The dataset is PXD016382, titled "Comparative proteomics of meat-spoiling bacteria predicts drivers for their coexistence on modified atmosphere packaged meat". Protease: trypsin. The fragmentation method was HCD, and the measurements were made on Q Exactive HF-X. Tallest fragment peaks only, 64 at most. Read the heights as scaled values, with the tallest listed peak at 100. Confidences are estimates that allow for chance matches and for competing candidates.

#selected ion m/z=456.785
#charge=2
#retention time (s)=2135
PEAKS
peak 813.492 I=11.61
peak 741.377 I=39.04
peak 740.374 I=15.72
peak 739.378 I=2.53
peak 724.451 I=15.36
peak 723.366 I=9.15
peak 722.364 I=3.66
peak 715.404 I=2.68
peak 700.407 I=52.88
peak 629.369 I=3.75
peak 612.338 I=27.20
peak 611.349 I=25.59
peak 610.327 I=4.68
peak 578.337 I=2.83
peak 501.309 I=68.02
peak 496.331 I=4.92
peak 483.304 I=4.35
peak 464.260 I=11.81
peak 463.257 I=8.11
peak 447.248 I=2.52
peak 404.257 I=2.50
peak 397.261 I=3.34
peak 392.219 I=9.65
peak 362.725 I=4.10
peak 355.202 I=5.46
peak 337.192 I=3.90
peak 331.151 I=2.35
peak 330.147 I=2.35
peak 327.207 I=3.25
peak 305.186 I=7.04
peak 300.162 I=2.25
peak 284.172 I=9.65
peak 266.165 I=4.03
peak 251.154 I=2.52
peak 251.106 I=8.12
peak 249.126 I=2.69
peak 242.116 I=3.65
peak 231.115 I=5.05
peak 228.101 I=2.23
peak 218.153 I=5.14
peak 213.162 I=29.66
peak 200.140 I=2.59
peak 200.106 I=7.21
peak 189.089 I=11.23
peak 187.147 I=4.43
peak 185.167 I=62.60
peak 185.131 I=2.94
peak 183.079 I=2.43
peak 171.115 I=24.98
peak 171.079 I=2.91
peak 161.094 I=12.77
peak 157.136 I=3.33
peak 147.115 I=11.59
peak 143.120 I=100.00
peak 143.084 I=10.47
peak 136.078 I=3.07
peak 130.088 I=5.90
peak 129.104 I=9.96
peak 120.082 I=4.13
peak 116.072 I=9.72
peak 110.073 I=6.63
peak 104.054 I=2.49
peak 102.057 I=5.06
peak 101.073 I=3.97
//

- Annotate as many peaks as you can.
  imm. Q at 101.073; y1-H2O at 129.104; y1-NH3 at 130.088; y1 at 147.115; int(LA-CO) at 157.136; int(LA) at 185.131; a2 at 185.167; int(AQ) at 200.106; b2 at 213.162; int(PGS) at 242.116; int(PGSI) at 355.202; y4 at 404.257; y5 at 501.309; y6-NH3 at 612.338; y6 at 629.369; y7 at 700.407; y8 at 813.492

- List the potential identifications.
  VLAQPGSIK 99%

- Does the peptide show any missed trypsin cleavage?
  Missed sites: 0.

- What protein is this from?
  Elongation factor Tu (tuf, A0AB35FZS1, Leuconostoc gelidum), residues 293 to 301 (not unique: other genes encoding it, 1).

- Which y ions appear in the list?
  y1, y4, y5, y6, y7 and y8.

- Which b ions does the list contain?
  b2.